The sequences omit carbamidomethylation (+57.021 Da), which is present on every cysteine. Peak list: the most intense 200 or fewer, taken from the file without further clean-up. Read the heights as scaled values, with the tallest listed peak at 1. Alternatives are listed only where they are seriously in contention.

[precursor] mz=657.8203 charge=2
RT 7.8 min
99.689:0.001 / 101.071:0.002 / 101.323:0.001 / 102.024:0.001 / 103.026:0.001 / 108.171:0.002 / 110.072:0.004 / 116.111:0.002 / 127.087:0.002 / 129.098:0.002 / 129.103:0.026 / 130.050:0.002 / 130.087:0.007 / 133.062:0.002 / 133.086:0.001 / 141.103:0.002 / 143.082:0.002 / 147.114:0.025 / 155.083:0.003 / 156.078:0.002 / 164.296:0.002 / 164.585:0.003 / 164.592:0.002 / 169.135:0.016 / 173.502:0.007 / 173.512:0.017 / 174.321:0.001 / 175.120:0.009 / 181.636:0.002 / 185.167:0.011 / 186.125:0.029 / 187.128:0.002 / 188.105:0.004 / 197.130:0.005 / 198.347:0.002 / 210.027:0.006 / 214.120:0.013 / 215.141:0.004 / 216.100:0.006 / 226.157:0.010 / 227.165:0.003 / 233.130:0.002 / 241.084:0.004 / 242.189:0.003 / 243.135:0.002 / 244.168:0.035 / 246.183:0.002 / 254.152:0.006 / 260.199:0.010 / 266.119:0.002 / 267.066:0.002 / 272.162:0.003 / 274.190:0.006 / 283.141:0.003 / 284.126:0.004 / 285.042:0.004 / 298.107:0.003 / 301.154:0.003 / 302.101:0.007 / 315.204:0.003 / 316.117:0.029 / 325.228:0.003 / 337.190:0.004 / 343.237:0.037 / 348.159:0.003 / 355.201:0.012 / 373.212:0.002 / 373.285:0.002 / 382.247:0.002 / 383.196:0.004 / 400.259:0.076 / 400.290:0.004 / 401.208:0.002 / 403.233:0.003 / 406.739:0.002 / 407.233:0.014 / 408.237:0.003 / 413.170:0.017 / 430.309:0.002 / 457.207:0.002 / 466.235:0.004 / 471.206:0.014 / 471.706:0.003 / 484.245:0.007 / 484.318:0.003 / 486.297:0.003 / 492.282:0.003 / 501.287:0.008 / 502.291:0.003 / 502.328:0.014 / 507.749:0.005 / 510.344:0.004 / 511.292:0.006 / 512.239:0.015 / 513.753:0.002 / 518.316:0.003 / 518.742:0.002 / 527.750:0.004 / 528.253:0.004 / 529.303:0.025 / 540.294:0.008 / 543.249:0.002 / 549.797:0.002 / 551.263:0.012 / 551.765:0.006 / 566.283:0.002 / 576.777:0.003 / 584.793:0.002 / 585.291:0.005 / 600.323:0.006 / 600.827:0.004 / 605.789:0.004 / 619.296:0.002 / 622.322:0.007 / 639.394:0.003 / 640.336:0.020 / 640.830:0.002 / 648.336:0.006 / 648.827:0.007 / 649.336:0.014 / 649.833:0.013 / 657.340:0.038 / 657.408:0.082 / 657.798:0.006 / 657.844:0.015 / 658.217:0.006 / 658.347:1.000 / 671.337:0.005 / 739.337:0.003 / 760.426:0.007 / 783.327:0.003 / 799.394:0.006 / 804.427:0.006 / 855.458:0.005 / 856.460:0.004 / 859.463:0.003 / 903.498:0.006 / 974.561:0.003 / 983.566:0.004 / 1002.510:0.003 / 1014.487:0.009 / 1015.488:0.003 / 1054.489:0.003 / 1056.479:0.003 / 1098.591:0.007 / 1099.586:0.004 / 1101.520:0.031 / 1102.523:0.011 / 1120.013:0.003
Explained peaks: y1 +R (175.120), y2 +V (274.190), y3 +E (403.233), y4 +H (540.294), y5 +M (671.337), y6 +Q (799.394), y8 +SQ (1014.487), y8^2 (507.749), y9 +S (1101.520), y9^2 (551.263), b2 +NV (214.120), b3 +S (301.154), b3-18 (283.141), b3-17 (284.126), a2 (186.125), imm. Q (101.071), imm. H (110.072), a2 13C (187.128), y9^2 13C (551.765), y8 13C (1015.488), y9 13C (1102.523)
Candidate: NVSSQQMHEVR
Certainty: 99%
PTMs: none
Molecular formula: C52H87N19O19S
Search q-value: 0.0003
Protein: Large ribosomal subunit protein uL10 (RPP0, P05317)
Protein's organism: Saccharomyces cerevisiae
Measured neutral mass: 1313.626 Da

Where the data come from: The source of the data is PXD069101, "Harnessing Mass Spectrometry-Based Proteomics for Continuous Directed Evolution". Organism: Saccharomyces cerevisiae. Sample details: method: nano C18 LC, Orbitrap Fusion DDA, label-free. The enzyme used for digestion was trypsin. Precursor fragmentation: HCD.